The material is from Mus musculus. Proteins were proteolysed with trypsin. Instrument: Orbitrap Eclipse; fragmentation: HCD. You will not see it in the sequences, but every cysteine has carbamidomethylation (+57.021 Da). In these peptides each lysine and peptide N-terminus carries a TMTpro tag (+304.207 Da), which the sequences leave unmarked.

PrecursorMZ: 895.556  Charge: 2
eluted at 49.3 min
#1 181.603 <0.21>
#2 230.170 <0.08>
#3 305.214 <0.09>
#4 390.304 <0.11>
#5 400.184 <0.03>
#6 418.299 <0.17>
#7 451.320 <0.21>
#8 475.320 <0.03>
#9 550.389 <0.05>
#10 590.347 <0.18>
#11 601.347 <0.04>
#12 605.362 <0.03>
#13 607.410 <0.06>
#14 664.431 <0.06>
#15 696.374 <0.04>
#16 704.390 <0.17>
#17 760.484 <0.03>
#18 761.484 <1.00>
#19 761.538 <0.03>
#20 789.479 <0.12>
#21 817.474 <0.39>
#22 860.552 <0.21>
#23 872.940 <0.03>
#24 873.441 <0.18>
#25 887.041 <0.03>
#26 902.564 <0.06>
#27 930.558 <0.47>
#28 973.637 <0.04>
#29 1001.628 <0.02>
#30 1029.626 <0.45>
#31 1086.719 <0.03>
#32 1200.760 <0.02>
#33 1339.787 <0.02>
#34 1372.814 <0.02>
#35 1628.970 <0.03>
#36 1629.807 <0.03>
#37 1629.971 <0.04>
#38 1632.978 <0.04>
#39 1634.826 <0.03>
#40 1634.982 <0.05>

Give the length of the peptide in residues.
Residues: 12.

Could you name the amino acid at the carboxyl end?
Lysine, symbol K.

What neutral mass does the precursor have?
1789.097 Da, the result of (m/z minus 1.00728) times 2.

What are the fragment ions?
305.21 = tag ion, 390.30 = a1, 400.18 = internal GDNL, 418.30 = b1, 451.32 = y1, 475.32 = b2, 550.39 = y2, 590.35 = b3, 607.41 = y3, 664.43 = y4, 704.39 = b4, 761.48 = y5, 789.48 = a5, 817.47 = b5, 860.55 = y6, 887.04 = p-NH3^2, 902.56 = a6, 930.56 = b6, 973.64 = y7, 1001.63 = a7, 1029.63 = b7, 1086.72 = y8, 1200.76 = y9, 1339.79 = b11, 1372.81 = y11

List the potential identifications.
IGDNLIVPGGVK, near certain

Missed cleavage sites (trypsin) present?
No missed sites.